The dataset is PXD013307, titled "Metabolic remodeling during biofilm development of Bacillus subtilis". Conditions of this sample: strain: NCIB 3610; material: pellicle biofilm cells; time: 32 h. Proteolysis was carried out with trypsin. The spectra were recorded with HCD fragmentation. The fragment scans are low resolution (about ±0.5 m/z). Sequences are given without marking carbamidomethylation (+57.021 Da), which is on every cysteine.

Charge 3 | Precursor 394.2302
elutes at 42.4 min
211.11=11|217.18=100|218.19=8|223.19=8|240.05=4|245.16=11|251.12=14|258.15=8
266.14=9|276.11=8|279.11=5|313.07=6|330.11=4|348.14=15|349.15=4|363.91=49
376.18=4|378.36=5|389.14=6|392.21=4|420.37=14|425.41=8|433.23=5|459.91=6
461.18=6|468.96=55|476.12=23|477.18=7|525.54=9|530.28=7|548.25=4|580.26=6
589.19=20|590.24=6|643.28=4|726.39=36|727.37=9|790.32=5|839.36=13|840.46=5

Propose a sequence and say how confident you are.
MLPLHISLEK, 99%

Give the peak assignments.
217.18 [a2], 245.16 [b2], 258.15 [y2-H2O], 276.11 [y2], 363.91 [y6++], 389.14 [y3], 420.37 [y7++], 468.96 [y8++], 476.12 [y4], 477.18 [y4 iso1], 525.54 [y9++], 589.19 [y5], 590.24 [y5 iso1], 726.39 [y6], 727.37 [y6 iso1], 839.36 [y7], 840.46 [y7 iso1]

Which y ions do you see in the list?
y2, y3, y4, y5, y6, y7, y8 and y9.

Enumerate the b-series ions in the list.
b2.

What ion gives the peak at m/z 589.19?
The peak at m/z 589.19 is y5: the last 5 residues (ISLEK), charge 1+.

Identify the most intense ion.
The ion observed at m/z 217.18 is a2. It represents the first 2 residues (ML), charge 1+, minus CO.